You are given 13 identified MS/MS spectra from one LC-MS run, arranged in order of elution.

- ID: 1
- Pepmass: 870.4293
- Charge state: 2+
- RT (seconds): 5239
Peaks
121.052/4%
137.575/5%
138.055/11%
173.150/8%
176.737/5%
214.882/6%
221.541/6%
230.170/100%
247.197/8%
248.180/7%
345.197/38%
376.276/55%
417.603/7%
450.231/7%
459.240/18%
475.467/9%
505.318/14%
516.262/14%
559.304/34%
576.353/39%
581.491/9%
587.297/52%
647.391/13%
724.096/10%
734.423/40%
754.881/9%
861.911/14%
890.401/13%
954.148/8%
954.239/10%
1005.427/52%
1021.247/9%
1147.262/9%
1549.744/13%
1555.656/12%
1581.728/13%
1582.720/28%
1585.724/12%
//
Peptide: (+229.16)-DNGASTDDSAAEK(+229.16) selected as M+1 (prob. 99%)
Theoretical neutral mass: 1737.8423 Da
Source protein: Plexin domain-containing protein 2 (PLXDC2, Q6UX71)
Interpreted peaks:
m/z 230.170: whole tag
m/z 345.197: b1+
m/z 376.276: y1+
m/z 459.240: b2+
m/z 505.318: y2+
m/z 516.262: b3+
m/z 559.304: a4+
m/z 576.353: y3+
m/z 587.297: b4+
m/z 647.391: y4+
m/z 734.423: y5+
m/z 890.401: b7+
m/z 1005.427: b8+

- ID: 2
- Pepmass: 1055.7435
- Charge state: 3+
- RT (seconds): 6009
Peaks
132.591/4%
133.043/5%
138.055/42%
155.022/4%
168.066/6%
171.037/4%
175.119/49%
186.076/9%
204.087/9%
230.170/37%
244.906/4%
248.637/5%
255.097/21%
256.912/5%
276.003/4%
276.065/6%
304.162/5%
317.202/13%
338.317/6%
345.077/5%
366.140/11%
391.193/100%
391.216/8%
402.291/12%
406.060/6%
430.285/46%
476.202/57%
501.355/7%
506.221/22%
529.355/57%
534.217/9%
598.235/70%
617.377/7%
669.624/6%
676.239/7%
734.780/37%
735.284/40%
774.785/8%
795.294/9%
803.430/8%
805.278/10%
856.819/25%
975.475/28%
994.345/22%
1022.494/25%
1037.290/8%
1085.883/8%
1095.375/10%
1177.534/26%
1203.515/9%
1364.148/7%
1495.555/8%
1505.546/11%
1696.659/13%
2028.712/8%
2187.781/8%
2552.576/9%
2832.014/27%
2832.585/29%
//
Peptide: (+229.16)-SLVC(+57.02)NGDSDC(+57.02)DEDSADEDRC(+57.02)EDSER selected as M+1 (prob. 99%)
Theoretical neutral mass: 3163.2087 Da
Source protein: Complement component C7 (C7, P10643)
Interpreted peaks:
m/z 133.043: C(cam) immonium
m/z 175.119: y1+
m/z 230.170: whole tag
m/z 276.065: internal DC(+57.02)
m/z 304.162: y2+
m/z 317.202: b1+
m/z 391.193: y3+
m/z 402.291: a2+
m/z 430.285: b2+
m/z 476.202: y7++
m/z 501.355: a3+
m/z 506.221: y4+
m/z 529.355: b3+
m/z 598.235: y9++
m/z 734.780: y12++
m/z 735.284: y12++ M+1
m/z 795.294: y6+
m/z 803.430: b5+
m/z 856.819: y14++
m/z 975.475: b7+
m/z 994.345: y16++
m/z 1095.375: y18++
m/z 1177.534: b9+
m/z 1495.555: b24++
m/z 1696.659: b13+

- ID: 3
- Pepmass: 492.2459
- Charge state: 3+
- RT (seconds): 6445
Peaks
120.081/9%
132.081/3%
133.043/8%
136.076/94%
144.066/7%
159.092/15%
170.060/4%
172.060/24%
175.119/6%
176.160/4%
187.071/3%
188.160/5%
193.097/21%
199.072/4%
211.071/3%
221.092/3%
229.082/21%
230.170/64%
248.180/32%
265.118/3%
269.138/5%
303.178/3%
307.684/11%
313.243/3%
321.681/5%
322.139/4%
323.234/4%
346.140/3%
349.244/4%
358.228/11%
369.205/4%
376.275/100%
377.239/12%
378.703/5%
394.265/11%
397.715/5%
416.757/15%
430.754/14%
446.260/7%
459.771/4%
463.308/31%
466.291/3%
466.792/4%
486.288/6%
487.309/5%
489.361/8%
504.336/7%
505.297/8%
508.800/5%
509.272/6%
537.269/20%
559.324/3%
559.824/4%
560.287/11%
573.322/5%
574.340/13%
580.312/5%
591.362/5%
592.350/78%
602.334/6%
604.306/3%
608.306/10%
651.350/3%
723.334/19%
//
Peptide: (+229.16)-FC(+57.02)ADC(+57.02)QSK(+229.16) selected as M+1 (prob. 99%)
Theoretical neutral mass: 1472.7158 Da
Source protein: Stromal membrane-associated protein 2 (SMAP2, Q8WU79)
Interpreted peaks:
m/z 120.081: F immonium
m/z 133.043: C(cam) immonium
m/z 230.170: whole tag
m/z 349.244: a1+
m/z 376.275: y1+
m/z 377.239: b1+
m/z 463.308: y2+
m/z 509.272: a2+
m/z 537.269: b2+
m/z 574.340: y3-NH3+
m/z 580.312: a3+
m/z 591.362: y3+
m/z 608.306: b3+
m/z 723.334: b4+

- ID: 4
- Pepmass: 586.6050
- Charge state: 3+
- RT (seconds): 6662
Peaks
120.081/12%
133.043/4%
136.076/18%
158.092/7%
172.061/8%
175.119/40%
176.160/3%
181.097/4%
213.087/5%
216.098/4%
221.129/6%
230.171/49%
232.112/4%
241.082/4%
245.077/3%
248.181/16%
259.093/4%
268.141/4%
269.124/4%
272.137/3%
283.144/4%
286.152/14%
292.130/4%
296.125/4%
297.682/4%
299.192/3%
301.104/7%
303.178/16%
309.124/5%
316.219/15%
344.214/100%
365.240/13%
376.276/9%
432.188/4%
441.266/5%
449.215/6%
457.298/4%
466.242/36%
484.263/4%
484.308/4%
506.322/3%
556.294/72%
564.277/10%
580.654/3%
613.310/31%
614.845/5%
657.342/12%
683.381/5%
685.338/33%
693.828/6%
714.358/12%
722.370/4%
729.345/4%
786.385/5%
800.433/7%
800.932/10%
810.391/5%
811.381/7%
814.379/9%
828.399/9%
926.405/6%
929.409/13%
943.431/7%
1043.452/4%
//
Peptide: (+229.16)-NPDEEDNTFYQR selected as M+1 (prob. 99%)
Theoretical neutral mass: 1755.7903 Da
Source protein: Latexin (LXN, Q9BS40)
Interpreted peaks:
m/z 120.081: F immonium
m/z 136.076: Y immonium
m/z 158.092: y1-NH3+
m/z 175.119: y1+
m/z 213.087: internal PD
m/z 216.098: internal NT
m/z 230.171: whole tag
m/z 241.082: internal EE-H2O
m/z 245.077: internal DE
m/z 259.093: internal EE
m/z 286.152: y2-NH3+
m/z 292.130: internal YQ
m/z 303.178: y2+
m/z 316.219: a1+
m/z 344.214: b1+
m/z 441.266: b2+
m/z 449.215: y3-NH3+
m/z 466.242: y3+
m/z 556.294: b3+
m/z 613.310: y4+
m/z 657.342: a4+
m/z 685.338: b4+
m/z 714.358: y5+
m/z 786.385: a5+
m/z 810.391: y6-H2O+
m/z 811.381: y6-NH3+
m/z 814.379: b5+
m/z 828.399: y6+
m/z 926.405: y7-NH3+
m/z 929.409: b6+
m/z 943.431: y7+
m/z 1043.452: b7+

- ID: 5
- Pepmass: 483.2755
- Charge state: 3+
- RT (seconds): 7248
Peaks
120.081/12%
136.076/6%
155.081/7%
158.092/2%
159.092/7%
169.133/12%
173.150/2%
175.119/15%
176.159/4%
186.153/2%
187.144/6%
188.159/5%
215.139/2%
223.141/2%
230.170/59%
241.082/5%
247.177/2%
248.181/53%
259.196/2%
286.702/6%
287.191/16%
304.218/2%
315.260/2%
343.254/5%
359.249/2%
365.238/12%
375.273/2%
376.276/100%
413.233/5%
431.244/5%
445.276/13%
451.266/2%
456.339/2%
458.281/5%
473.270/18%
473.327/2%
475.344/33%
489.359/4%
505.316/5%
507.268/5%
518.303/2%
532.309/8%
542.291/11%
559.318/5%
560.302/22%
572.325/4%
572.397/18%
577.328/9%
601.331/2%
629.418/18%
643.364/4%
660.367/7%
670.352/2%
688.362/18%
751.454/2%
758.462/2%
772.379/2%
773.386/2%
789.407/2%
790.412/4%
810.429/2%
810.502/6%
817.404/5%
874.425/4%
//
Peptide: (+229.16)-GWSQEGPVK(+229.16) selected as M+2 (prob. 90%)
Theoretical neutral mass: 1444.8080 Da
Source protein: 182 kDa tankyrase-1-binding protein (TNKS1BP1, Q9C0C2)
Interpreted peaks:
m/z 155.081: internal GP
m/z 159.092: W immonium
m/z 230.170: whole tag
m/z 259.196: a1+
m/z 286.702: y3++
m/z 287.191: b1+
m/z 359.249: y1-NH3+
m/z 376.276: y1+
m/z 445.276: a2+
m/z 473.270: b2+
m/z 475.344: y2+
m/z 532.309: a3+
m/z 542.291: b3-H2O+
m/z 560.302: b3+
m/z 572.397: y3+
m/z 629.418: y4+
m/z 660.367: a4+
m/z 670.352: b4-H2O+
m/z 688.362: b4+
m/z 758.462: y5+
m/z 789.407: a5+
m/z 790.412: a5+ M+1
m/z 817.404: b5+
m/z 874.425: b6+

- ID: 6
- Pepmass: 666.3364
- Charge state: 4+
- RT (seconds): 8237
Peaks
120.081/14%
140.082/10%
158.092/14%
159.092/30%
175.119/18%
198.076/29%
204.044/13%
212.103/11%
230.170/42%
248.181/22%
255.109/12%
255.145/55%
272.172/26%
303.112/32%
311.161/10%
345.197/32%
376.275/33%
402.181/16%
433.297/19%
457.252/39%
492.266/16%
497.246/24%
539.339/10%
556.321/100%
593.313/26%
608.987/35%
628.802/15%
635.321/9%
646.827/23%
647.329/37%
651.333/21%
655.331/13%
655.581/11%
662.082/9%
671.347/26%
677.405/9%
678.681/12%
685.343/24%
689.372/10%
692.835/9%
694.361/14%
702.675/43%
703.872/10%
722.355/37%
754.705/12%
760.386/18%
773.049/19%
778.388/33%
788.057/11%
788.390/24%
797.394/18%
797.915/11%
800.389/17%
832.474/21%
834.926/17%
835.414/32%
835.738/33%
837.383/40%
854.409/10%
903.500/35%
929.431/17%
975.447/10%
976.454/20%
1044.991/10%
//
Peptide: (+229.16)-DFTEDRIWLNGREEDVGQPR selected as M+1 (prob. 99%)
Theoretical neutral mass: 2660.3146 Da
Source protein: Diphosphomevalonate decarboxylase (MVD, P53602)
Interpreted peaks:
m/z 120.081: F immonium
m/z 158.092: y1-NH3+
m/z 159.092: W immonium
m/z 175.119: y1+
m/z 230.170: whole tag
m/z 255.145: y2-NH3+
m/z 272.172: y2+
m/z 345.197: b1+
m/z 457.252: y4+
m/z 492.266: b2+
m/z 497.246: b6++
m/z 556.321: y5+
m/z 593.313: b3+
m/z 608.987: y15+++
m/z 628.802: y11++
m/z 646.827: b8++
m/z 647.329: y16+++
m/z 671.347: y6+
m/z 685.343: y12++
m/z 694.361: b9-H2O++
m/z 702.675: b15+++
m/z 722.355: b4+
m/z 754.705: b17+++
m/z 760.386: b10++
m/z 773.049: y19+++
m/z 778.388: y13++
m/z 797.394: b18+++
m/z 800.389: y7+
m/z 834.926: y14++
m/z 837.383: b5+
m/z 929.431: y8+
m/z 976.454: b6-NH3+
m/z 1044.991: b15-NH3++

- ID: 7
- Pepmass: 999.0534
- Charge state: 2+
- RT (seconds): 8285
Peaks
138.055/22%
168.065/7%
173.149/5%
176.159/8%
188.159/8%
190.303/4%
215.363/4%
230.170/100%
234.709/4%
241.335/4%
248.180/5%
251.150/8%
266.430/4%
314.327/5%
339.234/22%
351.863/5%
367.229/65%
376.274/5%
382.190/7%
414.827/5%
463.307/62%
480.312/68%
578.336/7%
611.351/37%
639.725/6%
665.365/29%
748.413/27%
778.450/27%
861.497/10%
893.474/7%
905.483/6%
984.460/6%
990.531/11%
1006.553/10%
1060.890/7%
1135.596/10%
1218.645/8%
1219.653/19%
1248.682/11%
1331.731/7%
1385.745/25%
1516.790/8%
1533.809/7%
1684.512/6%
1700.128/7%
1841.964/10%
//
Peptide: (+229.16)-HLMHLELDISDSK(+229.16) selected as M+1 (prob. 99%)
Theoretical neutral mass: 1995.0865 Da
Source protein: NADPH--cytochrome P450 reductase (POR, P16435)
Interpreted peaks:
m/z 230.170: whole tag
m/z 251.150: internal HL
m/z 339.234: a1+
m/z 367.229: b1+
m/z 376.274: y1+
m/z 382.190: internal LMH
m/z 463.307: y2+
m/z 480.312: b2+
m/z 578.336: y3+
m/z 611.351: b3+
m/z 665.365: y4+
m/z 748.413: b4+
m/z 778.450: y5+
m/z 861.497: b5+
m/z 893.474: y6+
m/z 990.531: b6+
m/z 1006.553: y7+
m/z 1135.596: y8+
m/z 1218.645: b8+
m/z 1219.653: b8+ M+1
m/z 1248.682: y9+
m/z 1331.731: b9+
m/z 1385.745: y10+
m/z 1516.790: y11+
m/z 1533.809: b11+

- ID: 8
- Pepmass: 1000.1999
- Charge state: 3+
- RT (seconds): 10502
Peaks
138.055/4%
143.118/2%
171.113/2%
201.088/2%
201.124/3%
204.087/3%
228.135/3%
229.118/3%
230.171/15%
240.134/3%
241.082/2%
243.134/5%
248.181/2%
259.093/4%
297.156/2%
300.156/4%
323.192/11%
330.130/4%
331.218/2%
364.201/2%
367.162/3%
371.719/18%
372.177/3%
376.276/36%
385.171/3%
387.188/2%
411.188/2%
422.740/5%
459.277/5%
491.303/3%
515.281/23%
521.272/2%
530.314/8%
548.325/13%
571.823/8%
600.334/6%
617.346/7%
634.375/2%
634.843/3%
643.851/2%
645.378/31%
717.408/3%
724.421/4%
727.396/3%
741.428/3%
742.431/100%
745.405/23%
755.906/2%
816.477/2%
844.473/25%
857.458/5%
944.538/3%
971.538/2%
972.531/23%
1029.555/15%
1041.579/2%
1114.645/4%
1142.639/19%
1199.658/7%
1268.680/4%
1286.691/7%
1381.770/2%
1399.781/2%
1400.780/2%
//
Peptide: (+229.16)-TQASQVQGLGSLEEAVEALDPPGDK(+229.16) selected as M+1 (prob. 99%)
Theoretical neutral mass: 2996.5708 Da
Source protein: Rho GTPase-activating protein 4 (ARHGAP4, P98171)
Interpreted peaks:
m/z 143.118: internal GL-CO
m/z 171.113: internal GL
m/z 201.088: internal EA
m/z 201.124: internal SL
m/z 228.135: internal QV
m/z 229.118: internal VE
m/z 230.171: whole tag
m/z 241.082: internal EE-H2O
m/z 243.134: internal LE
m/z 259.093: internal EE
m/z 300.156: internal EAV
m/z 323.192: y4++
m/z 330.130: internal EEA
m/z 331.218: b1+
m/z 367.162: internal DPPG
m/z 371.719: y5++
m/z 372.177: internal LEE
m/z 376.276: y1+
m/z 387.188: internal GSLE
m/z 459.277: b2+
m/z 491.303: y2+
m/z 530.314: b3+
m/z 548.325: y3+
m/z 617.346: b4+
m/z 645.378: y4+
m/z 717.408: a5+
m/z 724.421: y5-H2O+
m/z 727.396: b5-H2O+
m/z 742.431: y5+
m/z 745.405: b5+
m/z 816.477: a6+
m/z 844.473: b6+
m/z 857.458: y6+
m/z 944.538: a7+
m/z 972.531: b7+
m/z 1029.555: b8+
m/z 1041.579: y8+
m/z 1114.645: a9+
m/z 1142.639: b9+
m/z 1199.658: b10+
m/z 1268.680: b11-H2O+
m/z 1286.691: b11+
m/z 1381.770: b12-H2O+
m/z 1399.781: b12+
m/z 1400.780: b12+ M+1

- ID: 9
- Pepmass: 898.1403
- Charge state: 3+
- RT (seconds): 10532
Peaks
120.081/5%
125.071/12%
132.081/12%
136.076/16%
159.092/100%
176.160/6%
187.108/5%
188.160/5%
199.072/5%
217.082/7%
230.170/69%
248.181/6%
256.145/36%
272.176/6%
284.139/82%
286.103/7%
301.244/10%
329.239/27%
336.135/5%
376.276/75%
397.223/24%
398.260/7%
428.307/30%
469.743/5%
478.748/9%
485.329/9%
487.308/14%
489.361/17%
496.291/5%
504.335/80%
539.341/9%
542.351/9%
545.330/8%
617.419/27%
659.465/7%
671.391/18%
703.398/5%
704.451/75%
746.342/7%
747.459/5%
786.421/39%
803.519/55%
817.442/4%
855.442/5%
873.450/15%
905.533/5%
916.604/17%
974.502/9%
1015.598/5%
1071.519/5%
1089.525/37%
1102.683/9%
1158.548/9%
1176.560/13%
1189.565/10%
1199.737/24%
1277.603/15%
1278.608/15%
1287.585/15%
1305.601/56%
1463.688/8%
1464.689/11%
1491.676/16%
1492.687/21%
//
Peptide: (+229.16)-VVGGEDSTDSEWPWIVSIQK(+229.16) selected as M+2 (prob. 99%)
Theoretical neutral mass: 2689.4005 Da
Source protein: Brain-specific serine protease 4 (PRSS22, Q9GZN4)
Interpreted peaks:
m/z 159.092: W immonium
m/z 187.108: internal VS
m/z 199.072: internal TD-H2O
m/z 217.082: internal TD
m/z 230.170: whole tag
m/z 256.145: internal WP-CO
m/z 284.139: internal WP
m/z 301.244: a1+
m/z 329.239: b1+
m/z 376.276: y1+
m/z 397.223: internal PWI
m/z 428.307: b2+
m/z 485.329: b3+
m/z 487.308: y2-NH3+
m/z 496.291: internal PWIV
m/z 504.335: y2+
m/z 542.351: b4+
m/z 617.419: y3+
m/z 671.391: b5+
m/z 704.451: y4+
m/z 786.421: b6+
m/z 803.519: y5+
m/z 855.442: b7-H2O+
m/z 873.450: b7+
m/z 916.604: y6+
m/z 974.502: b8+
m/z 1071.519: b9-H2O+
m/z 1089.525: b9+
m/z 1102.683: y7+
m/z 1158.548: b10-H2O+
m/z 1176.560: b10+
m/z 1199.737: y8+
m/z 1277.603: a11+
m/z 1278.608: a11+ M+1
m/z 1287.585: b11-H2O+
m/z 1305.601: b11+
m/z 1463.688: a12+
m/z 1464.689: a12+ M+1
m/z 1491.676: b12+
m/z 1492.687: b12+ M+1

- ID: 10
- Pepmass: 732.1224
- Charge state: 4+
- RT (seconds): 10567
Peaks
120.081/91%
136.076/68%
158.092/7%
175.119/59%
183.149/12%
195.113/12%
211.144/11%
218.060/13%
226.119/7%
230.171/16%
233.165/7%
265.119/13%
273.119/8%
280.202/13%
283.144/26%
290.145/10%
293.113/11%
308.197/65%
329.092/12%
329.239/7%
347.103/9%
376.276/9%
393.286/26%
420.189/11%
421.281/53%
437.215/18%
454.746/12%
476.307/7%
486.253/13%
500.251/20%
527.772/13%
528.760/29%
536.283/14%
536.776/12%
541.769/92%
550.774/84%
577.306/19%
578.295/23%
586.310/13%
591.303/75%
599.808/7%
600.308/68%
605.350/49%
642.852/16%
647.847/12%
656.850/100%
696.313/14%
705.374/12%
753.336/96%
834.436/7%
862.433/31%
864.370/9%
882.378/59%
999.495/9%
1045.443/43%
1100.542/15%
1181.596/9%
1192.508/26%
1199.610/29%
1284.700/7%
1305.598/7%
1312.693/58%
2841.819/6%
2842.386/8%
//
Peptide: (+229.16)-VFEPC(+57.02)HTVIPPLLFYEGC(+57.02)VFDR selected as M+1 (prob. 99%)
Theoretical neutral mass: 2923.4604 Da
Source protein: Mucin-5AC (MUC5AC, P98088)
Interpreted peaks:
m/z 120.081: F immonium
m/z 136.076: Y immonium
m/z 158.092: y1-NH3+
m/z 175.119: y1+
m/z 183.149: internal IP-CO
m/z 195.113: internal PP
m/z 211.144: internal IP
m/z 218.060: internal GC(+57.02)
m/z 230.171: whole tag
m/z 265.119: internal YE-CO
m/z 273.119: y2-NH3+
m/z 290.145: y2+
m/z 293.113: internal YE
m/z 308.197: internal IPP
m/z 329.092: internal EGC(+57.02)-H2O
m/z 329.239: b1+
m/z 347.103: internal EGC(+57.02)
m/z 420.189: y3-NH3+
m/z 421.281: internal IPPL
m/z 437.215: y3+
m/z 476.307: b2+
m/z 500.251: b6++
m/z 536.283: y4+
m/z 541.769: b7-H2O++
m/z 550.774: b7++
m/z 591.303: b8-H2O++
m/z 600.308: b8++
m/z 605.350: b3+
m/z 647.847: b9-H2O++
m/z 656.850: b9++
m/z 696.313: y5+
m/z 705.374: b10++
m/z 753.336: y6+
m/z 834.436: a5+
m/z 862.433: b5+
m/z 864.370: y7-H2O+
m/z 882.378: y7+
m/z 999.495: b6+
m/z 1045.443: y8+
m/z 1100.542: b7+
m/z 1181.596: b8-H2O+
m/z 1192.508: y9+
m/z 1199.610: b8+
m/z 1284.700: a9+
m/z 1305.598: y10+
m/z 1312.693: b9+

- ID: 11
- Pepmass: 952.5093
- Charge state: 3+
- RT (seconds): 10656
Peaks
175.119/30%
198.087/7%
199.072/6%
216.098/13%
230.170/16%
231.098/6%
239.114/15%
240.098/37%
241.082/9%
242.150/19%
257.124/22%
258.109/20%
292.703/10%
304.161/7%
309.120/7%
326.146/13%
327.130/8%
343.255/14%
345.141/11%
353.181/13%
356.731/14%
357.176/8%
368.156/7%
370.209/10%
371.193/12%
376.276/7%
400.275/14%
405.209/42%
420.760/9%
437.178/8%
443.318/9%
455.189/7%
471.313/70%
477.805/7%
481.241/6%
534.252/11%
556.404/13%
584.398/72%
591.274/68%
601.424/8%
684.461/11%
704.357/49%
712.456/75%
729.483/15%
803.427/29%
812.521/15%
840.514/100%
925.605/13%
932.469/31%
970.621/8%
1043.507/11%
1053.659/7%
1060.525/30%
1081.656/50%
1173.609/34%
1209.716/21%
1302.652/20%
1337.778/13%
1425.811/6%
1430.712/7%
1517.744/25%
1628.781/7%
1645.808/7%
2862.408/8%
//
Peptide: (+229.16)-LGALQQLQQQSQELQEVLGETER selected as M+1 (prob. 99%)
Theoretical neutral mass: 2853.5035 Da
Source protein: V-type proton ATPase 116 kDa subunit a 3 (TCIRG1, Q13488)
Interpreted peaks:
m/z 175.119: y1+
m/z 198.087: internal QS-H2O
m/z 216.098: internal QS
m/z 230.170: whole tag
m/z 231.098: internal ET
m/z 240.098: internal QE-H2O
m/z 242.150: internal LQ
m/z 257.124: internal QQ
m/z 258.109: internal QE
m/z 304.161: y2+
m/z 327.130: internal SQE-H2O
m/z 343.255: b1+
m/z 345.141: internal SQE
m/z 353.181: internal QEL-H2O
m/z 357.176: internal QEV
m/z 370.209: internal LQQ
m/z 371.193: internal QEL
m/z 400.275: b2+
m/z 405.209: y3+
m/z 443.318: a3+
m/z 471.313: b3+
m/z 534.252: y4+
m/z 556.404: a4+
m/z 584.398: b4+
m/z 591.274: y5+
m/z 684.461: a5+
m/z 704.357: y6+
m/z 712.456: b5+
m/z 803.427: y7+
m/z 812.521: a6+
m/z 840.514: b6+
m/z 932.469: y8+
m/z 1043.507: y9-NH3+
m/z 1053.659: a8+
m/z 1060.525: y9+
m/z 1081.656: b8+
m/z 1173.609: y10+
m/z 1209.716: b9+
m/z 1302.652: y11+
m/z 1337.778: b10+
m/z 1430.712: y12+
m/z 1517.744: y13+
m/z 1628.781: y14-NH3+
m/z 1645.808: y14+

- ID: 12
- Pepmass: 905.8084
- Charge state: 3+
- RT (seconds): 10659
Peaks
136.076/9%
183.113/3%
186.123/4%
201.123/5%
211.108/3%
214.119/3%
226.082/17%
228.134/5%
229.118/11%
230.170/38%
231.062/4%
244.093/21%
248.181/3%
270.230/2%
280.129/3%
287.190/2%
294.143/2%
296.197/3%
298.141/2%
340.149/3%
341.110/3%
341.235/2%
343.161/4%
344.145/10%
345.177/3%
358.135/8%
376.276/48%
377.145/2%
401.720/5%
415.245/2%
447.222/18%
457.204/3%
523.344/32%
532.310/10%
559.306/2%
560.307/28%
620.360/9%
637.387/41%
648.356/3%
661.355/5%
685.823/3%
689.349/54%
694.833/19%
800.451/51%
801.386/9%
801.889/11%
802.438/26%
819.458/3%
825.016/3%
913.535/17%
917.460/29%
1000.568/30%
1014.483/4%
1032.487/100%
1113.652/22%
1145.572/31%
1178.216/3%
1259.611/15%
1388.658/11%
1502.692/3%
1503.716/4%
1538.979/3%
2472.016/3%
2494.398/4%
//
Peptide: (+229.16)-GC(+57.02)IELDDLNENVLSLYNFK(+229.16) selected as M+1 (prob. 99%)
Theoretical neutral mass: 2713.4039 Da
Source protein: Laminin subunit alpha-3 (LAMA3, Q16787)
Interpreted peaks:
m/z 136.076: Y immonium
m/z 183.113: internal LS-H2O
m/z 186.123: internal NV-CO
m/z 201.123: internal LS
m/z 214.119: internal NV
m/z 226.082: internal NE-H2O
m/z 228.134: internal LN
m/z 229.118: internal LD
m/z 230.170: whole tag
m/z 231.062: internal DD
m/z 244.093: internal NE
m/z 287.190: b1+
m/z 343.161: internal DLN
m/z 344.145: internal LDD
m/z 358.135: internal NEN
m/z 376.276: y1+
m/z 447.222: b2+
m/z 457.204: internal NENV
m/z 523.344: y2+
m/z 532.310: a3+
m/z 560.307: b3+
m/z 620.360: y3-NH3+
m/z 637.387: y3+
m/z 661.355: a4+
m/z 689.349: b4+
m/z 800.451: y4+
m/z 802.438: b5+
m/z 913.535: y5+
m/z 917.460: b6+
m/z 1000.568: y6+
m/z 1014.483: b7-H2O+
m/z 1032.487: b7+
m/z 1113.652: y7+
m/z 1145.572: b8+
m/z 1259.611: b9+
m/z 1388.658: b10+
m/z 1502.692: b11+

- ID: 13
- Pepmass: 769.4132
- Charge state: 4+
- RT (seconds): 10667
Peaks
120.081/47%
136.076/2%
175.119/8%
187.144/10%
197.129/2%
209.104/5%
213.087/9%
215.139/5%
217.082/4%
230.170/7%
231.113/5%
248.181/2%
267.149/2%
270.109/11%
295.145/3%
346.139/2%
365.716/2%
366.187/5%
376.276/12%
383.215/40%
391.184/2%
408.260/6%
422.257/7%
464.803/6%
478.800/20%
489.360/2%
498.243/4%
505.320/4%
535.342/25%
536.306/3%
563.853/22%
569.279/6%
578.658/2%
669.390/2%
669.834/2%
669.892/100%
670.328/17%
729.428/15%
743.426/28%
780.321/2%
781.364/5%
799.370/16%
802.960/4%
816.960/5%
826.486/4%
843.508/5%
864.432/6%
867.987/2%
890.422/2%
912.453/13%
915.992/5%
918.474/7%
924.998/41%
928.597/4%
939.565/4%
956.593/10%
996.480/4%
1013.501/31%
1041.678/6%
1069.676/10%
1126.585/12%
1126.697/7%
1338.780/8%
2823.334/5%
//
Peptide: (+229.16)-RALC(+57.02)LLLGPDFFTDVITIETADHAR selected as M+1 (prob. 99%)
Theoretical neutral mass: 3072.6269 Da
Source protein: Major vault protein (MVP, Q14764)
Interpreted peaks:
m/z 120.081: F immonium
m/z 175.119: y1+
m/z 187.144: internal IT-CO
m/z 197.129: internal IT-H2O
m/z 209.104: internal HA
m/z 213.087: internal PD
m/z 215.139: internal IT
m/z 217.082: internal TD
m/z 230.170: whole tag
m/z 267.149: internal FF-CO
m/z 270.109: internal GPD
m/z 295.145: internal FF
m/z 365.716: b4++
m/z 366.187: y3-NH3+
m/z 383.215: y3+
m/z 391.184: y7-H2O++
m/z 422.257: b5++
m/z 478.800: b6++
m/z 498.243: y4+
m/z 535.342: b7++
m/z 563.853: b8++
m/z 569.279: y5+
m/z 669.892: b10++
m/z 670.328: y6+
m/z 743.426: b11++
m/z 781.364: y7-H2O+
m/z 799.370: y7+
m/z 816.960: b12++
m/z 826.486: b5-NH3+
m/z 843.508: b5+
m/z 912.453: y8+
m/z 915.992: b14-H2O++
m/z 924.998: b14++
m/z 928.597: a6+
m/z 939.565: b6-NH3+
m/z 956.593: b6+
m/z 996.480: y9-NH3+
m/z 1013.501: y9+
m/z 1041.678: a7+
m/z 1069.676: b7+
m/z 1126.585: y10+
m/z 1126.697: b8+
m/z 1338.780: b10+

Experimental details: Organism of origin: Homo sapiens. The sample: material: lung tissue; clinical group: never-smoker lung adenocarcinoma without EGFR or ALK alteration; extract: tryptic peptides, high-pH reversed-phase fraction, global proteome; fraction: 22. The protease here was trypsin. Which instrument and fragmentation? Q Exactive and HCD.